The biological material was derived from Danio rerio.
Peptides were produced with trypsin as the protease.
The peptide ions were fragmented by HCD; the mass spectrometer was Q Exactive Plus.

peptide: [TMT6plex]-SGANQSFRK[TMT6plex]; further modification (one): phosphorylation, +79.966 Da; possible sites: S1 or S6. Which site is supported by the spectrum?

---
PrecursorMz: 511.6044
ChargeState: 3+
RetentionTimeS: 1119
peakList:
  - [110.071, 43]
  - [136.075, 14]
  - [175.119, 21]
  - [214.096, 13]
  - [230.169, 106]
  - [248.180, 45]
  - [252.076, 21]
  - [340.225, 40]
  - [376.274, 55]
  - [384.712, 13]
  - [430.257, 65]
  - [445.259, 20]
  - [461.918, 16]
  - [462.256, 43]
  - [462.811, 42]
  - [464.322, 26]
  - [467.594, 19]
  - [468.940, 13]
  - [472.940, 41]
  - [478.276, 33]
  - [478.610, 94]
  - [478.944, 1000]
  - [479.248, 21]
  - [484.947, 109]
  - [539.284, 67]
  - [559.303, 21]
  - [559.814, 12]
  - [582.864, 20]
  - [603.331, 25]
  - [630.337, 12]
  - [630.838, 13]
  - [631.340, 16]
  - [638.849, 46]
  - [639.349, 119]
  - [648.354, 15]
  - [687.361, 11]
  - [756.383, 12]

The site turns out to be S6: [TMT6plex]-SGANQS[Phospho]FRK[TMT6plex]. b3 at 445.259, b4 at 559.303 and b5 at 687.361 will fit S6 but will not fit S1.

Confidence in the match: secure
Assignments:
230.17 → intact tag
340.23 → y3^2
376.27 → y1
445.26 → b3
478.94 → p-H3PO4^3
559.30 → b4
559.81 → y8-H3PO4^2
687.36 → b5
756.38 → b6-H3PO4